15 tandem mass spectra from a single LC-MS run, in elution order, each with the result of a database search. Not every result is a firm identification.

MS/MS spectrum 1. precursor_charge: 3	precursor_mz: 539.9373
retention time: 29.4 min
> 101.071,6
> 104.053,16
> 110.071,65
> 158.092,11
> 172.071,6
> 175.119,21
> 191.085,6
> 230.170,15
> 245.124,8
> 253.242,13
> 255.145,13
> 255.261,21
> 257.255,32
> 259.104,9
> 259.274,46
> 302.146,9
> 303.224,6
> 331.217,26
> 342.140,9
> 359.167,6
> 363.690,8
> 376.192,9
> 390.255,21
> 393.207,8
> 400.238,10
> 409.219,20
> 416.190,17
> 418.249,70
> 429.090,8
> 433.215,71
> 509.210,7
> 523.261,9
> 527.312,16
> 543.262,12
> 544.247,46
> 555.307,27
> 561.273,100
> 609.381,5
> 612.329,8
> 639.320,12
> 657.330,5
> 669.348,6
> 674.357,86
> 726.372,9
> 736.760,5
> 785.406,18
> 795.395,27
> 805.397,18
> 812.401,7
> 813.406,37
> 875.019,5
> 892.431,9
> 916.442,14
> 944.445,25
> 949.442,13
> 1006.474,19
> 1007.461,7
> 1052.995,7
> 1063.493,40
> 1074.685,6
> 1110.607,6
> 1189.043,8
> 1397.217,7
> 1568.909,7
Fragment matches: y(1) +R at 175.119, y(4) +GGS at 376.192, y(5) +G at 433.215, y(6) +Q at 561.273, y(7) +I at 674.357, y(8) +M at 805.397, y(9) +S at 892.431, y(10) +G at 949.442, y(11) +G at 1006.474, y(12) +G at 1063.493, b(1) +(tmt)-T at 331.217, b(2) +S at 418.249, b(3) +H at 555.307, b(4) +G at 612.329, b(5) +G at 669.348, b(6) +G at 726.372, b(6)^2 at 363.690, b(7) +S at 813.406, b(8) +M at 944.445, y(1)-NH3 at 158.092, y(2)-NH3 at 245.124, y(3)-NH3 at 302.146, y(4)-NH3 at 359.167, y(5)-NH3 at 416.190, y(6)-H2O at 543.262, y(6)-NH3 at 544.247, y(7)-NH3 at 657.330, b(2)-H2O at 400.238, b(7)-H2O at 795.395, a(1) at 303.224, a(2) at 390.255, a(3) at 527.312, a(7) at 785.406, GGG internal at 172.071, GGGS internal at 259.104, Q immonium at 101.071, M immonium at 104.053, H immonium at 110.071, intact tag at 230.170
Interpretation: (tmt)-TSHGGGSMIQGGGSR
Confidence in the match: 0.55
Alternative assignments: (tmt)-TSHGGGSIMQGGGSR - 0.15
The order of two neighbouring residues is in doubt.

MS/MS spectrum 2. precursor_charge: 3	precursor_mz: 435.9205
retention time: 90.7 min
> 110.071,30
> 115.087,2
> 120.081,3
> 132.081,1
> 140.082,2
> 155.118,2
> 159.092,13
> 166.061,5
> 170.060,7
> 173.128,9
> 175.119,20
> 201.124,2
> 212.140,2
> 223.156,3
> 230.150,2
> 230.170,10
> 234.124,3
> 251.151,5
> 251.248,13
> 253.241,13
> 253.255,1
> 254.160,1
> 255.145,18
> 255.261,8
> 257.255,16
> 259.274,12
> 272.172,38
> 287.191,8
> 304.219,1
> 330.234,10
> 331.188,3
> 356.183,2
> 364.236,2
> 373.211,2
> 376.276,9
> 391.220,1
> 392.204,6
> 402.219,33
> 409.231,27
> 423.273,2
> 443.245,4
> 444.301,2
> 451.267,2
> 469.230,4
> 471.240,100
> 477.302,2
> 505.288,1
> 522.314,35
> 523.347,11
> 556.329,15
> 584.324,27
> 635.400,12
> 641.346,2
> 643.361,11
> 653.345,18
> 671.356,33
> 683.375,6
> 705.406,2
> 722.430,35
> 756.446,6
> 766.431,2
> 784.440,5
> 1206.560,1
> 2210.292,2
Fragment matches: none
Interpretation: no confident match

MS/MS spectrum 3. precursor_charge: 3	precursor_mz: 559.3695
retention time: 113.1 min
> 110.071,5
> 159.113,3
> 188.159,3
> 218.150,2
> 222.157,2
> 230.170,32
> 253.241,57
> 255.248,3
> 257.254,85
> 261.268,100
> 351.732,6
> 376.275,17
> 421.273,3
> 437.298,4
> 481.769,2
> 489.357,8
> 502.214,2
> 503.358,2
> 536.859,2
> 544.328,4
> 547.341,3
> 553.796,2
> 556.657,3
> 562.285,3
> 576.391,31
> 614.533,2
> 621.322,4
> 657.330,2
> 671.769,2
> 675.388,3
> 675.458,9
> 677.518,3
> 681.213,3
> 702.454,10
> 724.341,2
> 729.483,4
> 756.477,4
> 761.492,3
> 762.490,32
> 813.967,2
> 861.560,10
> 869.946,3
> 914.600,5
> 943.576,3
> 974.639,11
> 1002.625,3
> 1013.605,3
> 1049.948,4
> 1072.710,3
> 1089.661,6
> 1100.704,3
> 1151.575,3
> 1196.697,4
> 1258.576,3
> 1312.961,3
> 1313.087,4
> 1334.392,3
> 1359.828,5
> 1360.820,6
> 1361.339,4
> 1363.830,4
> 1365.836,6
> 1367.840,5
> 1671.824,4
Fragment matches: y(1) +K(tmt) at 376.275, y(2) +L at 489.357, y(3) +S at 576.391, y(4) +V at 675.458, y(5) +S at 762.490, y(6) +V at 861.560, y(7) +I at 974.639, y(8) +D at 1089.661, b(2) +(tmt)-K(tmt)D at 702.454, b(2)^2 at 351.732, b(4) +IV at 914.600, b(6) +SV at 1100.704, a(6) at 1072.710, intact tag at 230.170
Interpretation: (tmt)-K(tmt)DIVSVSLK(tmt)
Confidence in the match: 0.99
Molecular formula: C68[13C]12H141N14[15N]3O20
Calculated mass: 1675.0852 Da
Matched intensity: 32%
Protein: Uncharacterized protein (MGAL_10B077567, A0A8B6HIW0)
Termini: one end was not made by the enzyme

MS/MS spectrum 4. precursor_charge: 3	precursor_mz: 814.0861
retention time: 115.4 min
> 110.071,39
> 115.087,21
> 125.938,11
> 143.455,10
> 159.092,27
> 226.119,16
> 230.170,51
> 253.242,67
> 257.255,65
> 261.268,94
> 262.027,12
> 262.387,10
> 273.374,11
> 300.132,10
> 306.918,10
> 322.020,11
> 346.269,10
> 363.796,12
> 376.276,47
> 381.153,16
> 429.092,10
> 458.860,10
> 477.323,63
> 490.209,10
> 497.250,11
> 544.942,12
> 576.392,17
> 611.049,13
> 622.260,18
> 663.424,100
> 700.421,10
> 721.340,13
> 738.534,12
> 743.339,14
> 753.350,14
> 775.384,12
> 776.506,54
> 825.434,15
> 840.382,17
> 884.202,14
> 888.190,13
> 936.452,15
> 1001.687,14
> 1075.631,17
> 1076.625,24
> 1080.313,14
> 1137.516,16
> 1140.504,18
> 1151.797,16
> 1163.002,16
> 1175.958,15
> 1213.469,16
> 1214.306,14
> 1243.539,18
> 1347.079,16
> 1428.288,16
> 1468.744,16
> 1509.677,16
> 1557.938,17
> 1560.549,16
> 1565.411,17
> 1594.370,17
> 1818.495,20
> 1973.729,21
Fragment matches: y(1) +K(tmt) at 376.276, y(2) +T at 477.323, y(3) +V at 576.392, y(4) +S at 663.424, y(5) +L at 776.506, y(9) at 1075.631, b(3) +ENH at 381.153, b(7) at 753.350, b(8) +S at 840.382, b(10) +WN at 1140.504, b(6)-H2O at 622.260, GGNA internal at 300.132, H immonium at 110.071, W immonium at 159.092, intact tag at 230.170
Interpretation: ENHTTGLSWNPQGGNALSVTK(tmt)
Confidence in the match: 0.99
Molecular formula: C102[13C]4H167N30[15N]O35
Calculated mass: 2439.2345 Da
Matched intensity: 37%
Protein: Adenylyl cyclase-associated protein (MGAL_10B040903, A0A8B6D2D4)

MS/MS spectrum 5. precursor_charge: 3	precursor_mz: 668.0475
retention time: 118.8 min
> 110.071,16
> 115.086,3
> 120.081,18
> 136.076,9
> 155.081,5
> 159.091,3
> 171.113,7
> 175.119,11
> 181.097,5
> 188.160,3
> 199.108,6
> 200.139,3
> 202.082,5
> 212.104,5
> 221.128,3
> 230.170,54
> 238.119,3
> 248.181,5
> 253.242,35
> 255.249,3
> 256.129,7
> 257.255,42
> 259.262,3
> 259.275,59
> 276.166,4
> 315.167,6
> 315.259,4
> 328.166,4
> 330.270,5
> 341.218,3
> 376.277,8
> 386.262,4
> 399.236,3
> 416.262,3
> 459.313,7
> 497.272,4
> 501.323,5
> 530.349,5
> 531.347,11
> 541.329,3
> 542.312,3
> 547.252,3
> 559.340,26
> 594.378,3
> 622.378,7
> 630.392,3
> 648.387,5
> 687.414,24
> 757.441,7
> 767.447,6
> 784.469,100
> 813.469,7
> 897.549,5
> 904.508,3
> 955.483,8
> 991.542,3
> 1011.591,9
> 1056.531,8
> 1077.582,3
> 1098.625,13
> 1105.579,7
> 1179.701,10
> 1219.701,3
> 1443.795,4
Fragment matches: y(1) +R at 175.119, y(3) +QL at 416.262, y(5) +TI at 630.392, y(6) +G at 687.414, y(7) +P at 784.469, y(8) +L at 897.549, y(9) +N at 1011.591, y(10) +S at 1098.625, y(13) +PTF at 1443.795, b(2) +NS at 202.082, b(3) +K(tmt) at 559.340, b(5) +PT at 757.441, b(6) +F at 904.508, b(7) +S at 991.542, b(8) +N at 1105.579, y(3)-NH3 at 399.236, y(7)-NH3 at 767.447, b(3)-H2O at 541.329, b(3)-NH3 at 542.312, a(3) at 531.347, a(8) at 1077.582, PG internal at 155.081, PT-CO internal at 171.113, PT-H2O internal at 181.097, PT internal at 199.108, PGT-H2O internal at 238.119, PGT internal at 256.129, SNL internal at 315.167, PGTIQ internal at 497.272, PTFSN internal at 547.252, F immonium at 120.081, intact tag at 230.170
Interpretation: NSK(tmt)PTFSNLPGTIQLR
Confidence in the match: 0.99
Molecular formula: C86[13C]4H149N24[15N]O26
Calculated mass: 2001.1210 Da
Matched intensity: 56%

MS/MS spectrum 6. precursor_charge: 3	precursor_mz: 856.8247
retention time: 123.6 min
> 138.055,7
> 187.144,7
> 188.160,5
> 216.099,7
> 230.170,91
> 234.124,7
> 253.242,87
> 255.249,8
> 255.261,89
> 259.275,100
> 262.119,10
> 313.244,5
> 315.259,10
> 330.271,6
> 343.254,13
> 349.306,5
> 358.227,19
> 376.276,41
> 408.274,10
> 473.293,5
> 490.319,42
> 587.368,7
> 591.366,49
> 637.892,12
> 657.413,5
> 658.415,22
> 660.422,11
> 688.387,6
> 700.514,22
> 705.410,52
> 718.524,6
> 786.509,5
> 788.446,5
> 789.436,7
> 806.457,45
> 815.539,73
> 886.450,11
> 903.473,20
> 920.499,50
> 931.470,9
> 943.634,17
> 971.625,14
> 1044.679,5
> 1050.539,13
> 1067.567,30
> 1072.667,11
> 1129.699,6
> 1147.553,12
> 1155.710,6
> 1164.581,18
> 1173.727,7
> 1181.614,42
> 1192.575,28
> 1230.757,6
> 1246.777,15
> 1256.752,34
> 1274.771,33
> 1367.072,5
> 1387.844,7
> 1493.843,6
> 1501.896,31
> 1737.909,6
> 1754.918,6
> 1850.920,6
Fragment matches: y(1) +K(tmt) at 376.276, y(2) +N at 490.319, y(3) +T at 591.366, y(4) +N at 705.410, y(5) +T at 806.457, y(6) +N at 920.499, y(7) +F at 1067.567, y(8) +N at 1181.614, b(1) +(tmt)-I at 343.254, b(2) +K(tmt) at 700.514, b(3) +N(deam) at 815.539, b(3)^2 at 408.274, b(5) +GV at 971.625, b(6) +T at 1072.667, b(7) +T at 1173.727, b(7)^2 at 587.368, b(8) +T at 1274.771, b(8)^2 at 637.892, b(9) +I at 1387.844, b(10) +N at 1501.896, y(2)-NH3 at 473.293, y(4)-NH3 at 688.387, y(5)-H2O at 788.446, y(5)-NH3 at 789.436, y(6)-NH3 at 903.473, y(7)-NH3 at 1050.539, y(8)-NH3 at 1164.581, b(7)-H2O at 1155.710, b(8)-H2O at 1256.752, a(1) at 315.259, a(5) at 943.634, a(6) at 1044.679, a(8) at 1246.777, NT internal at 216.099, NF-CO internal at 234.124, NF internal at 262.119, intact tag at 230.170
Interpretation: (tmt)-IK(tmt)N(deam)GVTTTINFNTNTNK(tmt)
Confidence in the match: 0.99
Molecular formula: C104[13C]12H193N26[15N]3O35
Calculated mass: 2567.4528 Da
Matched intensity: 64%
Protein: Hemicentin (MGAL_10B039176, A0A8B6HCL2)

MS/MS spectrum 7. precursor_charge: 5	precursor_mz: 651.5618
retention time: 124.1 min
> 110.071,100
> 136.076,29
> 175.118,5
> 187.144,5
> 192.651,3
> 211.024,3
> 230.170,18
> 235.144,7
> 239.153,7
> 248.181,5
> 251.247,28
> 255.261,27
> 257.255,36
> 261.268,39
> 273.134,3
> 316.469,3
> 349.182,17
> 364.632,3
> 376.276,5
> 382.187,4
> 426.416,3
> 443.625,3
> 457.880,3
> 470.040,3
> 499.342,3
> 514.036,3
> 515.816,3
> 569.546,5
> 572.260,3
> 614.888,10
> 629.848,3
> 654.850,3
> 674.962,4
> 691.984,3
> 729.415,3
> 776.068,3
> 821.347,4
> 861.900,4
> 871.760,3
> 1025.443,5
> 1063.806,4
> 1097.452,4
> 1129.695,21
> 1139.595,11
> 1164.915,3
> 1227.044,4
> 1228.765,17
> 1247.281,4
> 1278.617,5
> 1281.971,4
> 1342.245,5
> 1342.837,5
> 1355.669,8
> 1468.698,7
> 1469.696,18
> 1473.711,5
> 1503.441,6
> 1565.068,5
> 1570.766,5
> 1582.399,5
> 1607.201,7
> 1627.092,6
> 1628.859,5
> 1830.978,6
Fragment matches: y(1) +R at 175.118, y(3) +SS at 349.182, y(8) at 1139.595, y(10) +TN(deam) at 1355.669, b(5)^2 at 515.816, b(6) +V at 1129.695, b(7) +V at 1228.765, b(7)^2 at 614.888, H immonium at 110.071, Y immonium at 136.076, intact tag at 230.170
Interpretation: (tmt)-K(tmt)DQTVVVHYVGTLTN(deam)GNK(tmt)FDSSR
Confidence in the match: 0.55

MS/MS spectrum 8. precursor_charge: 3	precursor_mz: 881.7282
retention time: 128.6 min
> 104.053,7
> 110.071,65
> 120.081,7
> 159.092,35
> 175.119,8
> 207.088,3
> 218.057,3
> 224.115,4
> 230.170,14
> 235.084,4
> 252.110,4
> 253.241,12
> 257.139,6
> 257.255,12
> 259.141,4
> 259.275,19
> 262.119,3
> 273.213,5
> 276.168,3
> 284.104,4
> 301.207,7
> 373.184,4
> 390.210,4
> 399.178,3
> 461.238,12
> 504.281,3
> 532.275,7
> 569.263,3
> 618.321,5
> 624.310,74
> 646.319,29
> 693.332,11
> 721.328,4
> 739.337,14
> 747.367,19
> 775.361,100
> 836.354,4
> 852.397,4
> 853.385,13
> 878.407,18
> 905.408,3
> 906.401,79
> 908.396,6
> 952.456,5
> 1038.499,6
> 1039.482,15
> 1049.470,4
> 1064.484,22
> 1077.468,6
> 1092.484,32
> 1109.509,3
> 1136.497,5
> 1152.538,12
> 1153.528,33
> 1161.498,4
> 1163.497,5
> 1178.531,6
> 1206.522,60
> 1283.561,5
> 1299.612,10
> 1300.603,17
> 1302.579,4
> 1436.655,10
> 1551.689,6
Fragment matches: y(1) +R at 175.119, y(2) +T at 276.168, y(3) +N at 390.210, y(5) +SF at 624.310, y(6) +N(deam) at 739.337, y(7) +N at 853.385, y(8) +V at 952.456, y(9) +S at 1039.482, y(10) +N at 1153.528, y(11) +F at 1300.603, y(13) +NH at 1551.689, b(1) +(tmt)-A at 301.207, b(2) +C(cam) at 461.238, b(3) +A at 532.275, b(4) +N at 646.319, b(5) +E at 775.361, b(6) +M at 906.401, b(7) +W at 1092.484, b(8) +N at 1206.522, y(2)-NH3 at 259.141, y(3)-NH3 at 373.184, y(6)-H2O at 721.328, y(7)-NH3 at 836.354, y(10)-NH3 at 1136.497, y(11)-NH3 at 1283.561, a(1) at 273.213, a(3) at 504.281, a(4) at 618.321, a(5) at 747.367, a(6) at 878.407, a(7) at 1064.484, a(8) at 1178.531, NH-CO internal at 224.115, NH internal at 252.110, FN internal at 262.119, NHF internal at 399.178, M immonium at 104.053, H immonium at 110.071, F immonium at 120.081, W immonium at 159.092, intact tag at 230.170
Interpretation: (tmt)-AC(cam)ANEMWNHFNSVNN(deam)SFNTR
Confidence in the match: 0.99
Molecular formula: C109[13C]4H164N33[15N]O36S2
Calculated mass: 2642.1593 Da
Matched intensity: 83%
Protein: Tektin (MGAL_10B037938, A0A8B6HQ37)

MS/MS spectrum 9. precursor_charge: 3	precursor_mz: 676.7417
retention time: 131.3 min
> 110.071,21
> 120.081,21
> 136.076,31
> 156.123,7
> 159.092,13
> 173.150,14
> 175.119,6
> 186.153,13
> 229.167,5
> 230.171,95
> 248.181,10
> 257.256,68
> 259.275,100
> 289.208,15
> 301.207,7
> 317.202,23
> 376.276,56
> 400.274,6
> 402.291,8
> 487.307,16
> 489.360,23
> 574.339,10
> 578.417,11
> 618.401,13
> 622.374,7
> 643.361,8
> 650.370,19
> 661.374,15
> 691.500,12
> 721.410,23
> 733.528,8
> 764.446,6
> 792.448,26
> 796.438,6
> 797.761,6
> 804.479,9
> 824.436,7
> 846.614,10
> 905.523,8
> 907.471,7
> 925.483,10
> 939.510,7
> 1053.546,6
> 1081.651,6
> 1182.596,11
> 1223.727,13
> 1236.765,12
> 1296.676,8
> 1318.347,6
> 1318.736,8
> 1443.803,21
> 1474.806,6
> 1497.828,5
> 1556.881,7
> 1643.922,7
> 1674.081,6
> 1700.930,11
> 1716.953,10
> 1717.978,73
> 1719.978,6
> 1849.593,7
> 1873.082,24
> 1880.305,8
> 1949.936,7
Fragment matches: y(1) +K(tmt) at 376.276, y(2) +K(tmt) at 733.528, y(3) +L at 846.614, y(6) +FNE at 1236.765, b(1) +(tmt)-S at 317.202, b(3) +IG at 487.307, b(4) +Y at 650.370, b(5) +A at 721.410, b(6) +A at 792.448, b(7) +F at 939.510, b(8) +N at 1053.546, b(9) +E at 1182.596, a(1) at 289.208, a(2) at 402.291, a(4) at 622.374, a(6) at 764.446, F immonium at 120.081, Y immonium at 136.076, intact tag at 230.171
Interpretation: (tmt)-SIGYAAFNELK(tmt)K(tmt)
Confidence in the match: 0.75

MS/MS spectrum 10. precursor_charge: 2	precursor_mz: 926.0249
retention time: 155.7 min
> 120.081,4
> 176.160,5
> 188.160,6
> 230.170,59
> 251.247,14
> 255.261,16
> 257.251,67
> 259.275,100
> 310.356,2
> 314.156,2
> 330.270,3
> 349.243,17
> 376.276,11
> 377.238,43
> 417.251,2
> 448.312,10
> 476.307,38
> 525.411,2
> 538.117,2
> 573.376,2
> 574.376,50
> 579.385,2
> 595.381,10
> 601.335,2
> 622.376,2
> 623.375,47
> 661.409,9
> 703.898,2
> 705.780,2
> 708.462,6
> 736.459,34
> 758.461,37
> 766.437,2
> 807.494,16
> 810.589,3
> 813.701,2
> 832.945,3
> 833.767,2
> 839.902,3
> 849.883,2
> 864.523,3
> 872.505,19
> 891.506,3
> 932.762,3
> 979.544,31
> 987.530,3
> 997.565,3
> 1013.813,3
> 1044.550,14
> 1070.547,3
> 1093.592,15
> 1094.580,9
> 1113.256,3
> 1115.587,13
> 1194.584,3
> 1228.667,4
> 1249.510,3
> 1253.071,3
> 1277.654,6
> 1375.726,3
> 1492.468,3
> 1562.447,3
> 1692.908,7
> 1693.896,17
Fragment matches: none
Interpretation: unassigned

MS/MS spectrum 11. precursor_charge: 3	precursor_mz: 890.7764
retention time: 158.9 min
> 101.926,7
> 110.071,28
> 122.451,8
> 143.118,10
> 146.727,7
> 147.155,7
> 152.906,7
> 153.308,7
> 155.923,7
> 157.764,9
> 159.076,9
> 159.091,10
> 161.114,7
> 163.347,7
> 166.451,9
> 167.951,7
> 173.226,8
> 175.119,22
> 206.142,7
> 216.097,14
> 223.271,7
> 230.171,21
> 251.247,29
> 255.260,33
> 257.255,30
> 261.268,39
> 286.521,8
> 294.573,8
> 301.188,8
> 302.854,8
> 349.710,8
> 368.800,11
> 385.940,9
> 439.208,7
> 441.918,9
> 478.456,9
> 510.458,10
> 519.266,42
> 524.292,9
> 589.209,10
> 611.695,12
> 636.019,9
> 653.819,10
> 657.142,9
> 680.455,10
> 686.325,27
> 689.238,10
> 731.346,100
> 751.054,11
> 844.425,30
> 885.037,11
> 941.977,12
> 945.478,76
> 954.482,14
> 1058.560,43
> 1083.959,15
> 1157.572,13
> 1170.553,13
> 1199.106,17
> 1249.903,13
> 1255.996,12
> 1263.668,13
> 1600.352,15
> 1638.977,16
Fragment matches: y(1) +R at 175.119, y(4) +SWA at 519.266, y(6) +PD at 731.346, y(7) +I at 844.425, y(8) +T at 945.478, y(9) +I at 1058.560, b(2) +SA at 159.076, b(3) +G at 216.097, b(7) at 686.325, H immonium at 110.071, W immonium at 159.091
Interpretation: SAGIGYHPGIESIDNTITIPDSWAR
Confidence in the match: 0.90
Molecular formula: C118H180N32O39
Calculated mass: 2669.3085 Da
Matched intensity: 39%
Protein: Tektin (MGAL_10B037938, A0A8B6HQ37)

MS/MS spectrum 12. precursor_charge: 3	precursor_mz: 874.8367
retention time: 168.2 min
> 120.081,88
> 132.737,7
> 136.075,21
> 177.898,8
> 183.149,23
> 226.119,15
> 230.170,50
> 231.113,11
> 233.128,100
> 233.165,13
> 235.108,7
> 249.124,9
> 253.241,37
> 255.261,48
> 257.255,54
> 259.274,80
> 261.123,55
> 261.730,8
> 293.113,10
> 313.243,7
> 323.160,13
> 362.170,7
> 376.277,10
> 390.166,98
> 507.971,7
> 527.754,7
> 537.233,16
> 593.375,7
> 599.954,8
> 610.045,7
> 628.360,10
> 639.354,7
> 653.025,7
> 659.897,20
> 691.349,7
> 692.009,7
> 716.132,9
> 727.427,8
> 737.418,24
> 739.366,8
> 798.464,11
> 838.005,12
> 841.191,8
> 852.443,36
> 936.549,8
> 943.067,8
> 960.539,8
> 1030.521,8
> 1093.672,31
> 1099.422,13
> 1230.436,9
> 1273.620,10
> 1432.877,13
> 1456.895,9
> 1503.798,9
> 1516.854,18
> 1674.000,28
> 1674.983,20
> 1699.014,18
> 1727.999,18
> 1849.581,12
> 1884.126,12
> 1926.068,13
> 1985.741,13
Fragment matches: y(6) at 739.366, y(7) +I at 852.443, b(5) at 1093.672, b(7)^2 +PQ at 659.897, b(10) +ILE at 1674.000, b(12) +PI at 1884.126, F immonium at 120.081, Y immonium at 136.075, intact tag at 230.170
Interpretation: TK(tmt)YNK(tmt)PQILEPIPYEFIA
Confidence in the match: 0.70

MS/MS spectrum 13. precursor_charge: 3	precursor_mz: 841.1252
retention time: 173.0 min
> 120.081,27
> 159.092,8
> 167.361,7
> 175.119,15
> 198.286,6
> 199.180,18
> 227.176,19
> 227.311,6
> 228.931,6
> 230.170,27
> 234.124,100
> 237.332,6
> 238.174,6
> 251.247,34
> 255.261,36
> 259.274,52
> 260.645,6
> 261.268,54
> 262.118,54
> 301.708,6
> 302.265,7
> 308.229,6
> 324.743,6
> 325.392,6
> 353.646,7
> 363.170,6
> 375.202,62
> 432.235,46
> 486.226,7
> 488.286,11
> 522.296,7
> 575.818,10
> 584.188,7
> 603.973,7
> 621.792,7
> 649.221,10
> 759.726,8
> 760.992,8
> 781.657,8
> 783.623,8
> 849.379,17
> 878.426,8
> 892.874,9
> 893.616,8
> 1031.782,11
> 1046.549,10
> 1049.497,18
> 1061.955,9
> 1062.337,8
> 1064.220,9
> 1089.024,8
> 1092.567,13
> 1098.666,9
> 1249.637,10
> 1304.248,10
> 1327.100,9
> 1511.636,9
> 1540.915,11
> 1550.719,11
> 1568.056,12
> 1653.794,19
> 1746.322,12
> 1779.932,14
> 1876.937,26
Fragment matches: y(1) +R at 175.119, y(3) +AW at 432.235, y(7) at 849.379, y(9) +SL at 1049.497, b(2) +NF at 262.118, b(3) +I at 375.202, b(4) +L at 488.286, a(2) at 234.124, F immonium at 120.081, W immonium at 159.092, intact tag at 230.170
Interpretation: NFILLITGQDK(tmt)SLSTNDAWR
Confidence in the match: 0.80

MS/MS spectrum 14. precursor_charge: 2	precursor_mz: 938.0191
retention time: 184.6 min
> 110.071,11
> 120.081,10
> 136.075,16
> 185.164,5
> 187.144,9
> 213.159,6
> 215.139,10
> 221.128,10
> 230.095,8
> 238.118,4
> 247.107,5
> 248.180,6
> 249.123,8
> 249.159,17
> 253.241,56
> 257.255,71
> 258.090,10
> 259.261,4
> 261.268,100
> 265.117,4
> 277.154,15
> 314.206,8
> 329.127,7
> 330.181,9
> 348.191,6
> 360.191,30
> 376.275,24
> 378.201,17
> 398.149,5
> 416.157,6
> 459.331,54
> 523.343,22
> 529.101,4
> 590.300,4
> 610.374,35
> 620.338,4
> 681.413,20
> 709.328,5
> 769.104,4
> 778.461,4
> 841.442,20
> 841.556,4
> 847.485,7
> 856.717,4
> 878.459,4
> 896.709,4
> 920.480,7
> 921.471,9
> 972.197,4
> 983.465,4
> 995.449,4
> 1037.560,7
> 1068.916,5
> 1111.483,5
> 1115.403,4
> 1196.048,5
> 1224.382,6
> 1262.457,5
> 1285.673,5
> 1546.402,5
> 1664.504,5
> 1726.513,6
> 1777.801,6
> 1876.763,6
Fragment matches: y(1) +K(tmt) at 376.275, y(2) +F at 523.343, y(3) +S at 610.374, y(4) +A at 681.413, y(5) +C(cam) at 841.442, y(7) +VP at 1037.560, y(9) +TF at 1285.673, b(2) +LY at 277.154, b(3) +T at 378.201, y(6)-H2O at 920.480, y(6)-NH3 at 921.471, b(3)-H2O at 360.191, a(2) at 249.159, TLV internal at 314.206, PC(cam)A internal at 329.127, VTF-H2O internal at 330.181, VTF internal at 348.191, PC(cam)AS internal at 416.157, F immonium at 120.081, Y immonium at 136.075
Interpretation: LYTLVTFVPC(cam)ASFK(tmt)
Confidence in the match: 0.99
Molecular formula: C87[13C]4H140N17[15N]O22S
Calculated mass: 1874.0215 Da
Matched intensity: 36%

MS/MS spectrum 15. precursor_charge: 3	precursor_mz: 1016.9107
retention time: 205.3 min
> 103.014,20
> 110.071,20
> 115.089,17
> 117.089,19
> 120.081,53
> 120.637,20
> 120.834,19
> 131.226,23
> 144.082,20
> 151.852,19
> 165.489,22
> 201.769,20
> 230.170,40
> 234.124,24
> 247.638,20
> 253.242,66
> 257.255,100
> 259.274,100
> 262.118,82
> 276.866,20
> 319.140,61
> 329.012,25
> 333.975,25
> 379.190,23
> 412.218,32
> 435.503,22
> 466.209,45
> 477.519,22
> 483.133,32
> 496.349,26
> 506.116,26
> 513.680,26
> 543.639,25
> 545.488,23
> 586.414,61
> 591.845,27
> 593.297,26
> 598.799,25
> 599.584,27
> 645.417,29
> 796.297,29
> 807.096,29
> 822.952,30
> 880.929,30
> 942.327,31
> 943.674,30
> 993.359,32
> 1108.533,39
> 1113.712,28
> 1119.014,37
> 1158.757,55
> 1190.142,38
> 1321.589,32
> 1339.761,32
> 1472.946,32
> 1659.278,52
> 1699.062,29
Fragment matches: y(3) +PIK(tmt) at 586.414, y(4) +K(tmt) at 943.674, y(6) +SQ at 1158.757, y(11) at 1699.062, b(2) +NF at 262.118, b(3) +G at 319.140, b(4) +F at 466.209, a(2) at 234.124, PVQS internal at 412.218, F immonium at 120.081, intact tag at 230.170
Interpretation: NFGFVIFDSPEPVQSILSQK(tmt)PIK(tmt)
Confidence in the match: 0.90
Molecular formula: C138[13C]8H228N30[15N]2O38
Calculated mass: 3047.7101 Da
Matched intensity: 27%
Protein: Uncharacterized protein (MGAL_10B020945, A0A8B6FME8)

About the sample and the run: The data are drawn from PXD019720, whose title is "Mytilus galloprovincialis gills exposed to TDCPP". Species: Mytilus galloprovincialis. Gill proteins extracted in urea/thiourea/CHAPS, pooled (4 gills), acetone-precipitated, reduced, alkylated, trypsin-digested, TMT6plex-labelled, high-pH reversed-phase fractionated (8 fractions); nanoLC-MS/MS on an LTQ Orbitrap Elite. Conditions of this sample: run type: fraction series; material: gills; mixed conditions: control, solvent control (acetone) and TDCPP 10 µg/L at 7 and 28 days; extract: high pH reversed-phase peptide fraction; fraction: fraction 7. Protein cleavage by trypsin. Tandem mass spectra were obtained on LTQ Orbitrap Elite.